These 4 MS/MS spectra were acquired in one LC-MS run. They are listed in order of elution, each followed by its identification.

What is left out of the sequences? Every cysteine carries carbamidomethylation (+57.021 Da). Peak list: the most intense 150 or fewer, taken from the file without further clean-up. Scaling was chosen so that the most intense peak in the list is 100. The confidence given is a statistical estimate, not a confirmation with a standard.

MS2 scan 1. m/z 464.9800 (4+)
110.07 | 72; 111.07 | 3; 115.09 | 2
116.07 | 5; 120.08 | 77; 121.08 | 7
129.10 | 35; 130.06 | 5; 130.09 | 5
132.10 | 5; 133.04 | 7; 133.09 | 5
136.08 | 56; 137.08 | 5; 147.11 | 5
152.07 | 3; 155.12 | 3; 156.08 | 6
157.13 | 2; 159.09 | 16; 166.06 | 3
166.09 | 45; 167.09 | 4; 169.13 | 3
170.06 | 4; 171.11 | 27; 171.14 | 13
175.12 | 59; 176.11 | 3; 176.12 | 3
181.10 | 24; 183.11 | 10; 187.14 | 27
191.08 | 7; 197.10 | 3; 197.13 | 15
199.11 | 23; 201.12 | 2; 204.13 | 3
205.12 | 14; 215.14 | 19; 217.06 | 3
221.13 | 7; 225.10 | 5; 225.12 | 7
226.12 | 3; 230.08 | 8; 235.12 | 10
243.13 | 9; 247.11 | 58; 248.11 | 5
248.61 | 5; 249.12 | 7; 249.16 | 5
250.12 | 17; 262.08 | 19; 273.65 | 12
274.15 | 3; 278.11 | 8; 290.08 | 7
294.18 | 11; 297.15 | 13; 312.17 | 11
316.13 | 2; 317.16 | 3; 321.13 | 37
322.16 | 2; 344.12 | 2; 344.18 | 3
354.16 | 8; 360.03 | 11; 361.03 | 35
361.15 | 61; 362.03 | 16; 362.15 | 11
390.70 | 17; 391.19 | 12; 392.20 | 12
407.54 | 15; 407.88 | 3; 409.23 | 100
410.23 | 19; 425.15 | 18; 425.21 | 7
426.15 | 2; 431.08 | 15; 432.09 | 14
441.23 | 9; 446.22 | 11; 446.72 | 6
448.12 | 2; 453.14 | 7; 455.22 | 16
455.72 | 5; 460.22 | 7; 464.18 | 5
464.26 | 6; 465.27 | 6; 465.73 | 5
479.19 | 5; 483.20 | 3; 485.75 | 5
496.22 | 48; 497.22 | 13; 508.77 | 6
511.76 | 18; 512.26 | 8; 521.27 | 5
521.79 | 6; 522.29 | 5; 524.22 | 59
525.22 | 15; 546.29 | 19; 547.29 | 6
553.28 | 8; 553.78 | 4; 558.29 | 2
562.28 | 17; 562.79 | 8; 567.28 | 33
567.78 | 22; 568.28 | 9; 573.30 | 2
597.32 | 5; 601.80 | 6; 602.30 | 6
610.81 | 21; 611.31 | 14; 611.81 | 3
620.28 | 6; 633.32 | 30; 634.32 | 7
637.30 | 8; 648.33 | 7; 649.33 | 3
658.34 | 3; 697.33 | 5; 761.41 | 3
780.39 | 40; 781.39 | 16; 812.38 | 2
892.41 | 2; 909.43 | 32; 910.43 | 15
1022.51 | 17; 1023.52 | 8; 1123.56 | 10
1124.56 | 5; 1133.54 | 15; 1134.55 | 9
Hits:
  VM[+15.9949]NYLPTLEFSHPHR (90%)
Labelled peaks:
110.07 imm H
111.07 imm H 13C
120.08 imm F
121.08 imm F 13C
136.08 imm Y
137.08 imm Y 13C
171.11 int(PT-CO)
175.12 y1
176.12 y1 13C
181.10 int(PT-H2O)
183.11 b2-CH4SO
187.14 int(TL-CO)
197.10 int(SH-CO)
197.13 int(TL-H2O)
199.11 int(PT)
205.12 y3++
215.14 int(TL)
225.10 int(SH)
225.12 int(LE-H2O)
235.12 int(HP)
243.13 int(LE)
247.11 b2
248.11 b2 13C
250.12 int(NY-CO)
262.08 int(M[+15.9949]N)
273.65 y4++
274.15 y4++ 13C
278.11 int(NY)
297.15 b3-CH4SO
312.17 y2
317.16 y5++
344.12 b3-NH3
344.18 int(TLE)
361.15 b3
362.15 b3 13C
390.70 y6++
391.19 int(NYL)
392.20 y3-NH3
407.54 y10+++
407.88 y10+++ 13C
409.23 y3
410.23 y3 13C
425.15 int(M[+15.9949]NY)
426.15 int(M[+15.9949]NY) 13C
441.23 int(PTLE)
446.22 y7-H2O++
446.72 y7-H2O++ 13C
455.22 y7++
455.72 y7++ 13C
460.22 b4-CH4SO
496.22 a4
497.22 a4 13C
511.76 y8++
512.26 y8++ 13C
524.22 b4
525.22 b4 13C
546.29 y4
547.29 y4 13C
553.28 y9-H2O++
553.78 y9-H2O++ 13C
562.28 y9++
562.79 y9++ 13C
573.30 b5-CH4SO
601.80 y10-H2O++
602.30 y10-H2O++ 13C
610.81 y10++
611.31 y10++ 13C
611.81 y10++ 13C2
620.28 b5-NH3
633.32 y5
634.32 y5 13C
637.30 b5
658.34 y11-H2O++
780.39 y6
781.39 y6 13C
892.41 y7-NH3
909.43 y7
910.43 y7 13C
1022.51 y8
1023.52 y8 13C
1123.56 y9
1124.56 y9 13C

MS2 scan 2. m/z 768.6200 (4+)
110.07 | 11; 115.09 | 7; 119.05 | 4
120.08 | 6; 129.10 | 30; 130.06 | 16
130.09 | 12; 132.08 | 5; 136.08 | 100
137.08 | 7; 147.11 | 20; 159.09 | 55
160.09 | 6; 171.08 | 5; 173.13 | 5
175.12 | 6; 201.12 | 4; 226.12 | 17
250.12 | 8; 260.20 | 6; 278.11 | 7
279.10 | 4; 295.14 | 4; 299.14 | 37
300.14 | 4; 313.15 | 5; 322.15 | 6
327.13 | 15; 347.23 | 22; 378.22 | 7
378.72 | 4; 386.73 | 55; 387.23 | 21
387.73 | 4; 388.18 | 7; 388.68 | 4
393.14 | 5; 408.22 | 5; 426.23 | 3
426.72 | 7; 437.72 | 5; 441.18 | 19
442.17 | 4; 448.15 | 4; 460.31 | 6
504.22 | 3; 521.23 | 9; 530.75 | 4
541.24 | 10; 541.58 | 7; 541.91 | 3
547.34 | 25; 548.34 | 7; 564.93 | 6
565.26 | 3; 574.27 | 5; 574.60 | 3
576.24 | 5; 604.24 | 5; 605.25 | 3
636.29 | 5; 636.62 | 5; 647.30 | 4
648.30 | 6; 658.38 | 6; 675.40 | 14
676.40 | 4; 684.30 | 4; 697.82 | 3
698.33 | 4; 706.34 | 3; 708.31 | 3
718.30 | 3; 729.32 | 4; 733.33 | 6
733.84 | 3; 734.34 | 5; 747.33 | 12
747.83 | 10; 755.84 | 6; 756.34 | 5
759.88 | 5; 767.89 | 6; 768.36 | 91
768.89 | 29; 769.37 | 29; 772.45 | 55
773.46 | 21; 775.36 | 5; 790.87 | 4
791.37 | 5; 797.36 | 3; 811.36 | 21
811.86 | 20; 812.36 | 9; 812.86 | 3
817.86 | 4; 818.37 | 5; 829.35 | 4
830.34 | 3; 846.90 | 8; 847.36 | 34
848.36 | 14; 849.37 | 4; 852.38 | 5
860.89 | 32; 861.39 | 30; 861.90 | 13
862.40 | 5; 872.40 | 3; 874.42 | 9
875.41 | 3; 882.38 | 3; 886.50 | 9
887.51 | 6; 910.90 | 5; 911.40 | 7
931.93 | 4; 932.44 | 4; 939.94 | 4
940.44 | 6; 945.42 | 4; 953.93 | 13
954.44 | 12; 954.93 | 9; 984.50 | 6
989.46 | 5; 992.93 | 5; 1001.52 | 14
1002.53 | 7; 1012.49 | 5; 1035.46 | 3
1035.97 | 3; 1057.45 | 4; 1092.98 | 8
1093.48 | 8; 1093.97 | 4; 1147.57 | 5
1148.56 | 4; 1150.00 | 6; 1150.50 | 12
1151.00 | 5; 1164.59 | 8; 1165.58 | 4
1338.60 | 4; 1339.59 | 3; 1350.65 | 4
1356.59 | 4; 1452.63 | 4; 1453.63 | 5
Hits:
  YYNYKDPAGHFHQVWYDNPQSISLK via the M+1 peak (90%)
Labelled peaks:
110.07 imm H
120.08 imm F
129.10 y1-H2O
130.09 y1-NH3
136.08 imm Y
137.08 imm Y 13C
147.11 y1
159.09 imm W
160.09 imm W 13C
173.13 int(SI-CO)
201.12 int(SI)
226.12 int(PQ)
250.12 int(YN-CO)
260.20 y2
278.11 int(YN)
279.10 int(YD)
295.14 int(PQS-H2O)
299.14 a2
300.14 a2 13C
313.15 int(PQS)
327.13 b2
347.23 y3
378.22 y7-NH3++
378.72 y7-NH3++ 13C
386.73 y7++
387.23 y7++ 13C
387.73 y7++ 13C2
393.14 int(YDN)
426.23 int(PQSI)
441.18 b3
442.17 b3 13C
460.31 y4
521.23 int(NYKD)
541.24 b13+++
541.58 b13+++ 13C
541.91 b13+++ 13C2
547.34 y5
548.34 y5 13C
574.27 b14+++
576.24 a4
604.24 b4
636.29 b15+++
647.30 int(PAGHFH)
658.38 y6-NH3
675.40 y6
676.40 y6 13C
747.33 b12++
747.83 b12++ 13C
768.36 precursor++++
772.45 y7
773.46 y7 13C
811.36 b13++
811.86 b13++ 13C
812.36 b13++ 13C2
812.86 b13++ 13C3
829.35 b6-H2O
847.36 b6
848.36 b6 13C
849.37 b6 13C2
852.38 b14-NH3++
860.89 b14++
861.39 b14++ 13C
861.90 b14++ 13C2
862.40 b14++ 13C3
886.50 y8
887.51 y8 13C
945.42 b15-NH3++
953.93 b15++
954.44 b15++ 13C
954.93 b15++ 13C2
984.50 y9-NH3
1001.52 y9
1002.53 y9 13C
1035.46 b16++
1035.97 b16++ 13C
1092.98 b17++
1093.48 b17++ 13C
1093.97 b17++ 13C2
1150.00 b18++
1150.50 b18++ 13C
1151.00 b18++ 13C2
1164.59 y10
1338.60 b11-H2O
1339.59 b11-H2O 13C
1350.65 y11
1356.59 b11

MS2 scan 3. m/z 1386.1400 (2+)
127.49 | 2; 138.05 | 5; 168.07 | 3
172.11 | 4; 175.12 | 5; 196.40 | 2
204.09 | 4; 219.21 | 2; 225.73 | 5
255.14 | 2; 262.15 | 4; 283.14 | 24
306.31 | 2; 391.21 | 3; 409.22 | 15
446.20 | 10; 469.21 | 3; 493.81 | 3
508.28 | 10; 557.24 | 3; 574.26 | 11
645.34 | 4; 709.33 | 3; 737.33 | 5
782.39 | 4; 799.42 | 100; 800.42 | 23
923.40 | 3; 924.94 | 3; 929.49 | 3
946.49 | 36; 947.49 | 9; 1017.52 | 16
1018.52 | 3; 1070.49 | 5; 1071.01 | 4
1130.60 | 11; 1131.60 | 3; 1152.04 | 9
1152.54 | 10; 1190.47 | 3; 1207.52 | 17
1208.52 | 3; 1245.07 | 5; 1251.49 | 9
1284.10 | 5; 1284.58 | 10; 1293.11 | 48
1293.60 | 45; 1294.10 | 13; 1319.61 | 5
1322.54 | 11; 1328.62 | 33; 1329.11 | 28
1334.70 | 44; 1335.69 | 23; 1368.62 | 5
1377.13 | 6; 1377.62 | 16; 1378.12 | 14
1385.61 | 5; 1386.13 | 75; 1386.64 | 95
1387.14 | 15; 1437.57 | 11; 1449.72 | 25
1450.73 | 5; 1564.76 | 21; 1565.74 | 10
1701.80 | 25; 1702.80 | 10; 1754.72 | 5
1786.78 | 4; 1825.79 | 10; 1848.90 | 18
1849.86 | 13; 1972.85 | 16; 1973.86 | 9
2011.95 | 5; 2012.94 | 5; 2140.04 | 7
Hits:
  DAPGQYGAYFHDDGFLAFPGHVFSR (99%)
Labelled peaks:
175.12 y1
262.15 y2
283.14 int(PGQ)
391.21 y3-H2O
409.22 y3
446.20 int(PGQY)
469.21 b5
508.28 y4
574.26 int(PGQYGA)
645.34 y5
782.39 y7-NH3
799.42 y7
800.42 y7 13C
923.40 b9
924.94 y16++
946.49 y8
947.49 y8 13C
1017.52 y9
1018.52 y9 13C
1070.49 y19++
1130.60 y10
1131.60 y10 13C
1152.04 y20++
1152.54 y20++ 13C
1190.47 b11-NH3
1207.52 b11
1208.52 b11 13C
1284.10 y23-H2O++
1284.58 y23-NH3++
1293.11 y23++
1293.60 y23++ 13C
1294.10 y23++ 13C2
1319.61 y24-H2O++
1322.54 b12
1328.62 y24++
1329.11 y24++ 13C
1334.70 y12
1335.69 y12 13C
1377.13 precursor-H2O++
1377.62 precursor-NH3++
1378.12 precursor-NH3++ 13C
1386.13 precursor++
1386.64 precursor++ 13C
1387.14 precursor++ 13C2
1437.57 b13
1449.72 y13
1450.73 y13 13C
1564.76 y14
1701.80 y15
1702.80 y15 13C
1754.72 b16
1825.79 b17
1848.90 y16
1972.85 b18
1973.86 b18 13C
2011.95 y17
2012.94 y17 13C
2140.04 y19

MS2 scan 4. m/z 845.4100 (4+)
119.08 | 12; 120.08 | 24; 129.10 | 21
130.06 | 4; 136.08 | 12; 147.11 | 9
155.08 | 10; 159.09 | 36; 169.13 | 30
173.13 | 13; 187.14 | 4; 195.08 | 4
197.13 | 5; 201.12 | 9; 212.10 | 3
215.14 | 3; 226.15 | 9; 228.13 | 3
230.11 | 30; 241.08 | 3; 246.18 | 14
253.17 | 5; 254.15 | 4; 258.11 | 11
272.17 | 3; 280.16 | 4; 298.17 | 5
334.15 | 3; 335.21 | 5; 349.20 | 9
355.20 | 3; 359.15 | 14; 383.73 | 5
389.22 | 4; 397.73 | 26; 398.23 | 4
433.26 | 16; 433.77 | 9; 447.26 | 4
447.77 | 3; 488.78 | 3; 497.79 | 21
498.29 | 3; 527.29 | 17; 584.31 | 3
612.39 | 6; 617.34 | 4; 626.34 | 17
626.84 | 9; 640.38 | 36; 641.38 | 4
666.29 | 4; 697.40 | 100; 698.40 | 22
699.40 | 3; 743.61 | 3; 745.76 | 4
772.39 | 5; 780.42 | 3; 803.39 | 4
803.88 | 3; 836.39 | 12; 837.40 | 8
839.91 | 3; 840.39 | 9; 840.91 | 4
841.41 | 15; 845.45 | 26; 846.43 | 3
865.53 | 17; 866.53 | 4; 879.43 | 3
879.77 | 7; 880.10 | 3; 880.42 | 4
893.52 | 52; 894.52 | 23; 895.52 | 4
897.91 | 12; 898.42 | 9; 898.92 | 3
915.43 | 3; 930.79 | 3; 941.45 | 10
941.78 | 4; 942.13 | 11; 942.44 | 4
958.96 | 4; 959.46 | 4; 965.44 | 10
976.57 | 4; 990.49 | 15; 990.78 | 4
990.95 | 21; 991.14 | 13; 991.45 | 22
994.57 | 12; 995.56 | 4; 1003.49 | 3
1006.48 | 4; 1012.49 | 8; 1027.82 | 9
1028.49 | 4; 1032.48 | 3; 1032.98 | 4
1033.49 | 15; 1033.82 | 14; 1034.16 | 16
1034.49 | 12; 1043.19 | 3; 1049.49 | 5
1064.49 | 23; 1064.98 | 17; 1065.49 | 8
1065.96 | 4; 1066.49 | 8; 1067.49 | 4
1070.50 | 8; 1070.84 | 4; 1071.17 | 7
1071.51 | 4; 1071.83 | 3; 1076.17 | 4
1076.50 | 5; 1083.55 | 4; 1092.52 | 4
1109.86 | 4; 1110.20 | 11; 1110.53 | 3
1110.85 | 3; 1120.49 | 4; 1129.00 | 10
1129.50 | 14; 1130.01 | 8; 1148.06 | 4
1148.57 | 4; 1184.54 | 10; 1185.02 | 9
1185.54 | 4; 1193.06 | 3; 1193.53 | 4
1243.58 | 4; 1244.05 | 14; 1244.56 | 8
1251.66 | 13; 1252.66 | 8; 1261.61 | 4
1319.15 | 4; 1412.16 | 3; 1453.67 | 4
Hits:
  LREQLGPVTQEFWDNLEKETEGLRQEM[+15.9949]S (99%)
Labelled peaks:
120.08 imm F
155.08 int(GP)
159.09 imm W
169.13 int(PV-CO)
173.13 int(VT-CO)
197.13 int(PV)
201.12 int(VT)
212.10 int(TQ-H2O)
228.13 int(NL)
230.11 int(TQ)
253.17 b2-NH3
254.15 int(GPV)
258.11 int(EQ)
280.16 int(PVT-H2O)
298.17 int(PVT)
334.15 int(FW)
349.20 b6++
355.20 int(GPVT)
359.15 int(TQE)
389.22 b7-NH3++
397.73 b7++
398.23 b7++ 13C
447.26 b8++
447.77 b8++ 13C
488.78 b9-H2O++
497.79 b9++
498.29 b9++ 13C
527.29 b4
617.34 b11-H2O++
626.34 b11++
626.84 b11++ 13C
640.38 b5
641.38 b5 13C
666.29 y5
697.40 b6
698.40 b6 13C
699.40 b6 13C2
772.39 y7-CH4SO
836.39 y7
837.40 y7 13C
840.39 y14++
840.91 precursor-H2O++++
841.41 b14-H2O++
865.53 a8
866.53 a8 13C
893.52 b8
894.52 b8 13C
897.91 y15++
898.42 y15++ 13C
898.92 y15++ 13C2
965.44 y8
976.57 b9-H2O
990.95 y16++
991.45 y16++ 13C
994.57 b9
995.56 b9 13C
1032.48 y17-CH4SO++
1032.98 y17-CH4SO++ 13C
1064.49 y17++
1064.98 y17++ 13C
1065.49 y17++ 13C2
1083.55 b18-H2O++
1120.49 y18-NH3++
1129.00 y18++
1129.50 y18++ 13C
1130.01 y18++ 13C2
1148.06 b19-H2O++
1148.57 b19-H2O++ 13C
1251.66 b11

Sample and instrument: The sample was sourced from Homo sapiens. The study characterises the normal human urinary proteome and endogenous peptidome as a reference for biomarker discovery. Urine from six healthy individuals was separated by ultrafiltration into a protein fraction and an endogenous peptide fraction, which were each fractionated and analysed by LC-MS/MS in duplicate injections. Recorded for this sample: material: urine; clinical group: healthy; extract: protein fraction (ultrafiltration retentate, digested); fraction: fraction 7-9; method: LC-MS/MS, Q Exactive. The data were collected using HCD fragmentation.